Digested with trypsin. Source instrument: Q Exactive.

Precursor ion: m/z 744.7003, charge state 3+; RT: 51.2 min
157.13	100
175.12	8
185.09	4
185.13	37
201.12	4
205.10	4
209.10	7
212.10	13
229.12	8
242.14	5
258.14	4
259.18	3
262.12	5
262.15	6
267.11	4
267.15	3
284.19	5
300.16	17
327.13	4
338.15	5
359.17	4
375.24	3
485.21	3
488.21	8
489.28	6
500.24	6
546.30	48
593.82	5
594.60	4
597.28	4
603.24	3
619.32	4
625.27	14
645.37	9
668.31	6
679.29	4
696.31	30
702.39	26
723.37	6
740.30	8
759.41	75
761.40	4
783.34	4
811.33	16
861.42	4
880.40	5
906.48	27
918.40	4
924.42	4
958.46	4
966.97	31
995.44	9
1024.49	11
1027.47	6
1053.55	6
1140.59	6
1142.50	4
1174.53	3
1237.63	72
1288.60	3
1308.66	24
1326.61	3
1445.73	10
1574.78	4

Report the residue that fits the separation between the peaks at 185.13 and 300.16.
The gap comes to 115.03. The residue that fits is aspartate (D), residue mass 115.03.

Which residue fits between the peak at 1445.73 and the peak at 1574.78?
Gap of 129.05 observed, consistent with residue mass 129.04 for glutamate (E).

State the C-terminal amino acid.
Arginine (R)

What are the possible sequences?
AIDPNFEHAPSFFGGVGNLSR (99%)

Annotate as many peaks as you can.
a2 at 157.13, y8 at 759.41, y12 at 1237.63, y5 at 546.30, b2 at 185.13, y18(2+) at 966.97, PNFEHA internal at 696.31, y9 at 906.48, y7 at 702.39, y13 at 1308.66, b3 at 300.16, PNFEH internal at 625.27, PN internal at 212.10, y19(2+) at 1024.49, y14 at 1445.73, y6 at 645.37, ID internal at 229.12, y1 at 175.12, PNFE internal at 488.21, HA internal at 209.10, y14(2+) at 723.37, y10 at 1053.55, y4 at 489.28, y2 at 262.15, y11 at 1140.59, EHA internal at 338.15, NF internal at 262.12, DPN internal at 327.13, PS internal at 185.09, PNF internal at 359.17, y18-NH3(2+) at 958.46, y16(2+) at 861.42, LS internal at 201.12, EH internal at 267.11, y15 at 1574.78, b8 at 924.42, y12(2+) at 619.32, FG internal at 205.10, b12 at 1326.61, y3 at 375.24, FEHA internal at 485.21

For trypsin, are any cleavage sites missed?
No.

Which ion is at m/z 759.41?
m/z 759.41 corresponds to y8, i.e. the last 8 residues (GGVGNLSR), charge 1+.